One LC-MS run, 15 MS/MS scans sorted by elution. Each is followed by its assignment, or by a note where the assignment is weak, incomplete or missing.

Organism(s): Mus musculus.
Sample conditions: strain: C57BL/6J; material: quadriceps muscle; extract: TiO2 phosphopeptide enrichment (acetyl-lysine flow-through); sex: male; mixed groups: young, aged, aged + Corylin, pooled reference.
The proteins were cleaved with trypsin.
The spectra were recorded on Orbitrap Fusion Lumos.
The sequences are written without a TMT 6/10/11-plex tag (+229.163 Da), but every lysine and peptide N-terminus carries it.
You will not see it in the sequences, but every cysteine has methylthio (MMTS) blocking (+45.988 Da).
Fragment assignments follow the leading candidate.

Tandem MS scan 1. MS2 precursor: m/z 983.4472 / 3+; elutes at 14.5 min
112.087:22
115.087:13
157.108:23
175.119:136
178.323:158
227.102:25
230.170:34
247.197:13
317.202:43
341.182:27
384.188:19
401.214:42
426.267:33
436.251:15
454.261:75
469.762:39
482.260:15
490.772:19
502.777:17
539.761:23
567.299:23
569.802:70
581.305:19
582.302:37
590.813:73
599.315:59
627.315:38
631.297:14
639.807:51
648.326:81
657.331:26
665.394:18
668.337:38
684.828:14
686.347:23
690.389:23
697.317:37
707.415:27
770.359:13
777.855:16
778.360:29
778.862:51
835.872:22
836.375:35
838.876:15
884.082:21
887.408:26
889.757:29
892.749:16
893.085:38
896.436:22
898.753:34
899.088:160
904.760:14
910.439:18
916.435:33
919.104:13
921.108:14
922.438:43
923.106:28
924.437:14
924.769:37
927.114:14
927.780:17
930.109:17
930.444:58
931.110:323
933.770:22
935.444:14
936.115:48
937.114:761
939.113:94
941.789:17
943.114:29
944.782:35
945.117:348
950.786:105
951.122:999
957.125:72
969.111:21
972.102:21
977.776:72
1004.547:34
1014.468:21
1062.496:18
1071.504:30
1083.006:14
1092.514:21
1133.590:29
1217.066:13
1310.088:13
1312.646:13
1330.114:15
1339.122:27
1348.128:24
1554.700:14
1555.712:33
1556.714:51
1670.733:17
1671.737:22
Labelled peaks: nothing assigned
Sequence: not identified

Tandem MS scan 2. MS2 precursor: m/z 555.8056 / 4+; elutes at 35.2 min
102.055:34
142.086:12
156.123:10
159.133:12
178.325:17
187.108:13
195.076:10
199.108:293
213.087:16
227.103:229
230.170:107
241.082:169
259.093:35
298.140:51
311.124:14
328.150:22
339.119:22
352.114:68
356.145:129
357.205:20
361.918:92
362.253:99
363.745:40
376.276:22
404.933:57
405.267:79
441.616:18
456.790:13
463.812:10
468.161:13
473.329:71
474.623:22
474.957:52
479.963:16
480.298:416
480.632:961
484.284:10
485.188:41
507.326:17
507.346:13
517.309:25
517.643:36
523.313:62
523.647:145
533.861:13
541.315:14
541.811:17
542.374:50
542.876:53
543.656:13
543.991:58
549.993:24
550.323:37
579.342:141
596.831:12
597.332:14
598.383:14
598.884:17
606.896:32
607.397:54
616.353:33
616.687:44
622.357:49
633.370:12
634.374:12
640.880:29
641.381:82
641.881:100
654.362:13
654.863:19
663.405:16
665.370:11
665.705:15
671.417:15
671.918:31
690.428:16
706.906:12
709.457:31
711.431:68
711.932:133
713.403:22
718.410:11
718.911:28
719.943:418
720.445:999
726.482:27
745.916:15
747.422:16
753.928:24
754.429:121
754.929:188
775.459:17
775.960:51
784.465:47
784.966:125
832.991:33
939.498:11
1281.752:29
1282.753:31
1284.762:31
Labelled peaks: nothing assigned
Sequence: unidentified

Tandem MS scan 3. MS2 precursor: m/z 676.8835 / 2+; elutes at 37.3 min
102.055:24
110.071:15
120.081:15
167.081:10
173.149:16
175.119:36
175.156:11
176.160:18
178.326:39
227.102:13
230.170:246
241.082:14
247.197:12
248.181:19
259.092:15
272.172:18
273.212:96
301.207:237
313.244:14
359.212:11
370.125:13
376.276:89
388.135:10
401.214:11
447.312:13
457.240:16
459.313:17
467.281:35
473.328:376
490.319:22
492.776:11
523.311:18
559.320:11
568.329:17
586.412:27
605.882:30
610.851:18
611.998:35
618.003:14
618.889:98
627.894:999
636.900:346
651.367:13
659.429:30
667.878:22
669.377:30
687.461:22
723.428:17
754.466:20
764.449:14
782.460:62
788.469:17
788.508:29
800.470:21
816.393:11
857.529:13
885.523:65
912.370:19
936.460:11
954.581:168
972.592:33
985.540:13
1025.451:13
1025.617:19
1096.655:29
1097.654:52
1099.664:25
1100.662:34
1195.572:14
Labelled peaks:
  627.894 precursor-H3PO4^2+
  473.328 y2
  230.170 tag ion
  301.207 b1
  954.581 y7-H3PO4
  273.212 a1
  376.276 y1
  782.460 b6-H3PO4
  467.281 b3-H3PO4
  669.377 b5-H3PO4
  788.508 y5
  586.412 y3
  667.878 precursor-H2O^2+
  687.461 y4
  568.329 b4-H3PO4
  857.529 y6-H3PO4
Sequence: APS[+79.9663]TTIPK
Confidence in the match: 95%
Matched intensity: 63%
Source protein: Nascent polypeptide-associated complex subunit alpha, muscle-specific form (Naca, P70670)
Protein's organism: Mus musculus
Residues whose order the peaks leave open: P2-S3

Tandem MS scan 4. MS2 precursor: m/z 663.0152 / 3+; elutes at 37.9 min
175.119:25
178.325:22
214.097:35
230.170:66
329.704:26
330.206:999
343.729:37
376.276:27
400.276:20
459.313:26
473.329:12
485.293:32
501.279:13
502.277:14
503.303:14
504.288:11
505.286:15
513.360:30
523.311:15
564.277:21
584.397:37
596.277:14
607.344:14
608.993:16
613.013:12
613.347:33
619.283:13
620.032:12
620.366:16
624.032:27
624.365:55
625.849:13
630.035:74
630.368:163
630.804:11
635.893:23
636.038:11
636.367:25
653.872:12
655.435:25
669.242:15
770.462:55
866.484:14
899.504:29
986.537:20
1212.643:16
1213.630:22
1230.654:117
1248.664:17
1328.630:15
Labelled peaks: nothing assigned
Sequence: no confident match

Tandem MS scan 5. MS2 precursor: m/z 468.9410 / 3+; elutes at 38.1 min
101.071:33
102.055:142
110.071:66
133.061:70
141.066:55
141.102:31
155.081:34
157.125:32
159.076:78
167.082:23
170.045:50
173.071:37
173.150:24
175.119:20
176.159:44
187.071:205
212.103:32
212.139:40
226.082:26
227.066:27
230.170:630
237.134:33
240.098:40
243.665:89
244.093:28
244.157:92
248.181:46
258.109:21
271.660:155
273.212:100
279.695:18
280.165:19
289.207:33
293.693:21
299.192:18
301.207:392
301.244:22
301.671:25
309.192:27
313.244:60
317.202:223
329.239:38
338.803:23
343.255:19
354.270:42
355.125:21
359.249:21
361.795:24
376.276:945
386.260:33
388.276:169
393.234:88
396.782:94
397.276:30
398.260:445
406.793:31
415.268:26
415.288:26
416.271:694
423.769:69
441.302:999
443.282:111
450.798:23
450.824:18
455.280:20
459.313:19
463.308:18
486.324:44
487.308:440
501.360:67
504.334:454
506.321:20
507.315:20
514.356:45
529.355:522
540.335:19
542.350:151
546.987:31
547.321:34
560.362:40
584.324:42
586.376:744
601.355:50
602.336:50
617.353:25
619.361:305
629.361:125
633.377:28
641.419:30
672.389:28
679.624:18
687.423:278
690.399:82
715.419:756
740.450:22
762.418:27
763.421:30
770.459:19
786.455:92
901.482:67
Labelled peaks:
  376.276 y1
  715.419 b5
  586.376 b4
  416.271 b2
  230.170 tag ion
  529.355 b3
  504.334 y2
  398.260 b2-H2O
  487.308 y2-NH3
  619.361 y3
  687.423 a5
  317.202 b1
  187.071 internal GE
  388.276 a2
  102.055 imm(E)
  786.455 b6
  244.157 y2-NH3^2+
  690.399 y4
  159.076 internal GE-CO
  501.360 a3
  901.482 b7
  602.336 y3-NH3
  601.355 y3-H2O
  486.324 y2-H2O
  240.098 internal GEA-H2O
  101.071 imm(Q)
  289.207 a1
  672.389 y4-H2O
  244.093 internal DQ
  301.671 y3-NH3^2+
  359.249 y1-NH3
  258.109 internal GEA
Sequence: SVLGEADQK
Confidence in the match: 98%
Matched intensity: 66%
Source protein: Alanine--tRNA ligase, cytoplasmic (Aars1, Q8BGQ7)
Protein's organism: Mus musculus
Residues whose order the peaks leave open: none

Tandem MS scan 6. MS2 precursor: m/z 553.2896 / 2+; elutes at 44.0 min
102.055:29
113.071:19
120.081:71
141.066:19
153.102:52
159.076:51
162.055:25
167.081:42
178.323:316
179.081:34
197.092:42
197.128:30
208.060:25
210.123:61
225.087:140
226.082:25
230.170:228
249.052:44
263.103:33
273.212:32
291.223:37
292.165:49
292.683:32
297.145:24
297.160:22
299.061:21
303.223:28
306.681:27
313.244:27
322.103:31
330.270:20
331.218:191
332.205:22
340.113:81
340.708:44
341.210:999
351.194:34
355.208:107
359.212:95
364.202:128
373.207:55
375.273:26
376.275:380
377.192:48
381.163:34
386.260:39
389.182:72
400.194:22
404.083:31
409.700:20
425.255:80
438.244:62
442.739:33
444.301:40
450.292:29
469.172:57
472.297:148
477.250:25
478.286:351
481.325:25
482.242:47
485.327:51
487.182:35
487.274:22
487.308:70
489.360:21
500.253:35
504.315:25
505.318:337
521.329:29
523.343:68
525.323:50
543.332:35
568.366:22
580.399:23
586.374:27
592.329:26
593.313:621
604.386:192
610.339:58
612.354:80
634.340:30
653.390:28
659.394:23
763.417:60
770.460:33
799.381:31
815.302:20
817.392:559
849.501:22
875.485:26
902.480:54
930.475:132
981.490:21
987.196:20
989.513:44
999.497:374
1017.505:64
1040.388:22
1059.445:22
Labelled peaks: nothing assigned
Sequence: unidentified

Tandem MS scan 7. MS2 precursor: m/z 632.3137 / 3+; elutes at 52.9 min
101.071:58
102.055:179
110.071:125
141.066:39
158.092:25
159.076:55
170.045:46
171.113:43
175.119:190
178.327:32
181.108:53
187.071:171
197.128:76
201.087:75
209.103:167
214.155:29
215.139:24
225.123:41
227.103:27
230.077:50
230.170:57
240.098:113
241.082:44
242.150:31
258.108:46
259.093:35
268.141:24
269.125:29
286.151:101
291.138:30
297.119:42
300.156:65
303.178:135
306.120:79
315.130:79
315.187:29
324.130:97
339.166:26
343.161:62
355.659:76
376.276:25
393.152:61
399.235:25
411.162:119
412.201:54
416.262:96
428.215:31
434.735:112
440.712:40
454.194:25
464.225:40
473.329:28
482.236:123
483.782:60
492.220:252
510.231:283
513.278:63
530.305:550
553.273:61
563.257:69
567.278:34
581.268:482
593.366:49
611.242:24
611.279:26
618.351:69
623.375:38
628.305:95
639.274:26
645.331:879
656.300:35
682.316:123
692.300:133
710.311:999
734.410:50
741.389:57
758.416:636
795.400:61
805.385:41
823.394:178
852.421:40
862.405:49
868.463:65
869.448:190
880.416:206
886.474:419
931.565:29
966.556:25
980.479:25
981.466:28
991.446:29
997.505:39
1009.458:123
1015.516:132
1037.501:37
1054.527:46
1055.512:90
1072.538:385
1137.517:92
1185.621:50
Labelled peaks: nothing assigned
Sequence: not identified

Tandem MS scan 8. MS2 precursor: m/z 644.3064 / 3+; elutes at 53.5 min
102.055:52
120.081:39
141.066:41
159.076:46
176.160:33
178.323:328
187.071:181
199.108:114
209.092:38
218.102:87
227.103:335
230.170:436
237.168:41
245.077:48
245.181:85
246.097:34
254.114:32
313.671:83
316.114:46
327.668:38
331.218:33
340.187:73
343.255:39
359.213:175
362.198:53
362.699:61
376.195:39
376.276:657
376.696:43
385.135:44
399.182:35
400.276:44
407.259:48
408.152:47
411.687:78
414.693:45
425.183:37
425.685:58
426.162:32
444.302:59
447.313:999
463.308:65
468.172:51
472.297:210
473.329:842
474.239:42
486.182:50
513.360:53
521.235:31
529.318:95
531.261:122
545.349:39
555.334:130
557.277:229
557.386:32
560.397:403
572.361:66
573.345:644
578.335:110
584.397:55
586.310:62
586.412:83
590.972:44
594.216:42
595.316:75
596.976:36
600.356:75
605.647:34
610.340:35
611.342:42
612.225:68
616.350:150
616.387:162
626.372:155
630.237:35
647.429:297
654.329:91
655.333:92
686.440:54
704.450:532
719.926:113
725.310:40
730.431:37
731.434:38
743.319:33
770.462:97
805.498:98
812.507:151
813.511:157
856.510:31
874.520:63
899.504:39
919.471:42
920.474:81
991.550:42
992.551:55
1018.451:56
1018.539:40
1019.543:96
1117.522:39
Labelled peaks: nothing assigned
Sequence: no confident match

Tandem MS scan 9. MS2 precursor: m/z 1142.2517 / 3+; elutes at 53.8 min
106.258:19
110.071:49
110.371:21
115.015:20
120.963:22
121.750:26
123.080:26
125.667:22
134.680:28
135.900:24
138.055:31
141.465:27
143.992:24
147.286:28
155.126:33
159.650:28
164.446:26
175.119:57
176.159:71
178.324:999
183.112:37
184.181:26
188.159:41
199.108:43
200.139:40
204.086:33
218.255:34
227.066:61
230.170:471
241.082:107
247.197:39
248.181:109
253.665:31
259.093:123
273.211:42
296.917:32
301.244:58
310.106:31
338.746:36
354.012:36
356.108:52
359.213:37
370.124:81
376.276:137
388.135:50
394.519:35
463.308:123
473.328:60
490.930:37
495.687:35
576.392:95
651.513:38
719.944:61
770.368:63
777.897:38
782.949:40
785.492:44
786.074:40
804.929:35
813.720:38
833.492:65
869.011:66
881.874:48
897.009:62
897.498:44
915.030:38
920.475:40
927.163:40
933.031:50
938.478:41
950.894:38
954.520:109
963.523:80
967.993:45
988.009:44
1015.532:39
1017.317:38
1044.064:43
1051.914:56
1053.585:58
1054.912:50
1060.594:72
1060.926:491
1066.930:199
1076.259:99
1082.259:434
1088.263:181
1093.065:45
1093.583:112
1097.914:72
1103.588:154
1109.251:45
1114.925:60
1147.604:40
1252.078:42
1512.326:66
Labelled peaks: nothing assigned
Sequence: none found

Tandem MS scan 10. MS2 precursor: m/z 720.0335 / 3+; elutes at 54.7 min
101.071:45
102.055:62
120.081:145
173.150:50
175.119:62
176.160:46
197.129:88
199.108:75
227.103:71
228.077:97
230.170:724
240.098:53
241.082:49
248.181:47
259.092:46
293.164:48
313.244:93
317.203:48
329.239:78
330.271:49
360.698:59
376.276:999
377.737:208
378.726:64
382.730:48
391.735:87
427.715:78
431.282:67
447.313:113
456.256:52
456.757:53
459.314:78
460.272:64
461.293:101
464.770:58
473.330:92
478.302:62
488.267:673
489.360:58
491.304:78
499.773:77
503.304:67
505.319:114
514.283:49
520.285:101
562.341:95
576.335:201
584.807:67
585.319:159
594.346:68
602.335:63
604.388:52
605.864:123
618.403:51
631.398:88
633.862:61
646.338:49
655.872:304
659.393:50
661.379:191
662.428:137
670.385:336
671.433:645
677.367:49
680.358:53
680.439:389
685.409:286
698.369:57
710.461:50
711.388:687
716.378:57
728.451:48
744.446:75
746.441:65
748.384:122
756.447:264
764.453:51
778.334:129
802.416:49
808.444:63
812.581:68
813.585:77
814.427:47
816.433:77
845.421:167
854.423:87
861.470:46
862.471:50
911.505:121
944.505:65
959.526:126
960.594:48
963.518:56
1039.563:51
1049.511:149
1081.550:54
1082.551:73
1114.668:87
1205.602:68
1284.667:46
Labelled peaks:
  376.276 y1
  230.170 tag ion
  756.447 y5-H3PO4
  845.421 b6
  1049.511 b8
  120.081 imm(F)
  854.423 y5
  329.239 b1
  427.715 y5^2+
  459.314 y2-H3PO4
  1205.602 b10
  378.726 y5-H3PO4^2+
  602.335 b4
  102.055 imm(E)
  698.369 b5-H2O
  716.378 b5
  659.393 y4-H3PO4
Sequence: VSGENEFGVGVPAET[+79.9663]K
Confidence in the match: 98%
Matched intensity: 26%
Source protein: Titin (Ttn, A2ASS6)
Protein's organism: Mus musculus
Residues whose order the peaks leave open: S2-E4, F7-G8, V9-G10, P12-T15

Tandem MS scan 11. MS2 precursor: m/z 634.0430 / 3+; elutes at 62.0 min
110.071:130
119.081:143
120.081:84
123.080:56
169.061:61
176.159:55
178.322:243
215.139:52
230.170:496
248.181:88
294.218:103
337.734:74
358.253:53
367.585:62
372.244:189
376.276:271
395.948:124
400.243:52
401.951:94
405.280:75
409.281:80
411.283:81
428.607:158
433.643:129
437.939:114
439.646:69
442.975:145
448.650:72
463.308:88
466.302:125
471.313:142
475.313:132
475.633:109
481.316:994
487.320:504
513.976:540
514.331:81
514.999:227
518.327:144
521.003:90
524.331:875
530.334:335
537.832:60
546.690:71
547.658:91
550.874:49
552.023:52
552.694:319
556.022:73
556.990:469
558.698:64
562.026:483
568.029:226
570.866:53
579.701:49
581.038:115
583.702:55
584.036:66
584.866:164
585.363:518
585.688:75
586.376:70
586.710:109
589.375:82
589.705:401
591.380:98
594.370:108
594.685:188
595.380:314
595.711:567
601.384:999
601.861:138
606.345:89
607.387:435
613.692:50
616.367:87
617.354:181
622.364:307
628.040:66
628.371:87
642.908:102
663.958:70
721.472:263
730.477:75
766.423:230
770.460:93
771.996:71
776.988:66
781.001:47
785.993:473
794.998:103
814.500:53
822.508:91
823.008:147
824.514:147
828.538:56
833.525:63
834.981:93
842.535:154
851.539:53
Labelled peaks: nothing assigned
Sequence: unassigned

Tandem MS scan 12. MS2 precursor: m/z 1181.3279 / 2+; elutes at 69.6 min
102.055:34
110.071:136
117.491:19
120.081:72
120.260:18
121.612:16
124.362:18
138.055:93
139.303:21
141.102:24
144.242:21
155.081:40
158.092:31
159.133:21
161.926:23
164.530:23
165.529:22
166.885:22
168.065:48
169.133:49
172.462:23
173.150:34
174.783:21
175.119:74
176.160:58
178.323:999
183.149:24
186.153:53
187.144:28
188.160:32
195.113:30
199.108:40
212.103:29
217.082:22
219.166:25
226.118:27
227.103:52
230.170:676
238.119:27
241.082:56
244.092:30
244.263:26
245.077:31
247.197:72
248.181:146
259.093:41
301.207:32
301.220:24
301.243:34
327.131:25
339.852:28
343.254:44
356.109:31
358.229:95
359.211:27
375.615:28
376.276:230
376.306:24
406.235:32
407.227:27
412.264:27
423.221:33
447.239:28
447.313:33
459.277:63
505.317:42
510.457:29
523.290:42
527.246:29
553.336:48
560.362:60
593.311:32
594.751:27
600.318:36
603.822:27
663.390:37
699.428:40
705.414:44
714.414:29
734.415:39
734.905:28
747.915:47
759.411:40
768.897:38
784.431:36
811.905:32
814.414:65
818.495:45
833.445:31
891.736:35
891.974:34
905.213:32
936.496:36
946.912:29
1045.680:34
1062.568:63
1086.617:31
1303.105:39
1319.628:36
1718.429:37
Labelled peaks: nothing assigned
Sequence: unknown

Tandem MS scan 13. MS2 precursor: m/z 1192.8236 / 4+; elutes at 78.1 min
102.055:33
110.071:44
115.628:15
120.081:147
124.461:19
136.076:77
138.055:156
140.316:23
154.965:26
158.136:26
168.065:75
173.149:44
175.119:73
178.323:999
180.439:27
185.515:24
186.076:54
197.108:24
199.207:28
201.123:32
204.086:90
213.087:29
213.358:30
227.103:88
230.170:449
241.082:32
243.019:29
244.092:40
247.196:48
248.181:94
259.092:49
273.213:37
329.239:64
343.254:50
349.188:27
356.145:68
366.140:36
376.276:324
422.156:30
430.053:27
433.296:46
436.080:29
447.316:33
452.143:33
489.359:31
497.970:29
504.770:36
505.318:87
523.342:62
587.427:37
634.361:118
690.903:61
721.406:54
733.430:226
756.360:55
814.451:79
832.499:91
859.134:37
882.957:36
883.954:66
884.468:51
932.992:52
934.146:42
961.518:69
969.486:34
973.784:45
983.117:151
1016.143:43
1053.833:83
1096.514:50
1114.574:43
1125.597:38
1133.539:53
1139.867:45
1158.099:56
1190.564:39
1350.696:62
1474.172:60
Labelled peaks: nothing assigned
Sequence: not identified

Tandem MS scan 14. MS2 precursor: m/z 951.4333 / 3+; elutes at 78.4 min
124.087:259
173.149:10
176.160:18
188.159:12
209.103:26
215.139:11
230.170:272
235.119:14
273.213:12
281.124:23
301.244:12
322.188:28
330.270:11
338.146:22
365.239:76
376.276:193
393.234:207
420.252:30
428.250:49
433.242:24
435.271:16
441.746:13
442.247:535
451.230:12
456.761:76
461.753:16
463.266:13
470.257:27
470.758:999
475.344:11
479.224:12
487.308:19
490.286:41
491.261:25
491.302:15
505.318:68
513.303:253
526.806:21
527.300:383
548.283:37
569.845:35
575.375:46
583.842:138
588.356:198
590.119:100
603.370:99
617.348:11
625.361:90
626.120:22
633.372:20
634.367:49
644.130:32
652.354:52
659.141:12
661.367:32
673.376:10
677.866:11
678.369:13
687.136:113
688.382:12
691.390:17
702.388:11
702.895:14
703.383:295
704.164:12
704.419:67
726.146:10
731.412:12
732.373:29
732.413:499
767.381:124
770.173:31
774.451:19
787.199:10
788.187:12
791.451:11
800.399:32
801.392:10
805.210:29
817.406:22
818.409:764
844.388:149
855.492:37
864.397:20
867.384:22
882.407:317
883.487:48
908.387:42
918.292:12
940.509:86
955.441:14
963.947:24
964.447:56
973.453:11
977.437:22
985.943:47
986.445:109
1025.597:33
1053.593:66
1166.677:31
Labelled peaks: nothing assigned
Sequence: unidentified

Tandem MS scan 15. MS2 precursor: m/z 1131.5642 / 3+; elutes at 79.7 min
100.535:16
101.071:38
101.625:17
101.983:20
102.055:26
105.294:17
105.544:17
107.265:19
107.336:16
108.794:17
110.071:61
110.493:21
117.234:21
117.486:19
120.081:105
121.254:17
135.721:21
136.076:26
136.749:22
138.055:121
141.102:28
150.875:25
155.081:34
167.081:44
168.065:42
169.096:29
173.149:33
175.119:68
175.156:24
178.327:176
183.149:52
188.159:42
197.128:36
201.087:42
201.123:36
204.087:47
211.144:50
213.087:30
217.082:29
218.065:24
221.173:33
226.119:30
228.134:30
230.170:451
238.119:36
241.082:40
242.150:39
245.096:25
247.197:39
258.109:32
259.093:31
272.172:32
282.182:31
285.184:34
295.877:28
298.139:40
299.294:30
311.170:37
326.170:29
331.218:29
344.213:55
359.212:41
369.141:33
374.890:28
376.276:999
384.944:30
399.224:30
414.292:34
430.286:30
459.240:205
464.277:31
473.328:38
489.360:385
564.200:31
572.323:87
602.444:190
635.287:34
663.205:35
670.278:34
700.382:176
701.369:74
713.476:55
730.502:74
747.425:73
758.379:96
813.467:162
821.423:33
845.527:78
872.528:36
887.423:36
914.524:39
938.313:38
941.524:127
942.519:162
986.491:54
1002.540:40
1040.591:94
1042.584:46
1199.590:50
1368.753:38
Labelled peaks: nothing assigned
Sequence: no reliable match
Several fragments fit a peptide of similar m/z: NDLQLQVQAEADGLADAEERCDQLIK [z=3] - y1 376.276, b2 459.240, y2 489.360, b3 572.323, y3 602.444, b4 700.382, y4 730.502, b5 813.467, y5 845.527, b6 941.524, b7 1040.591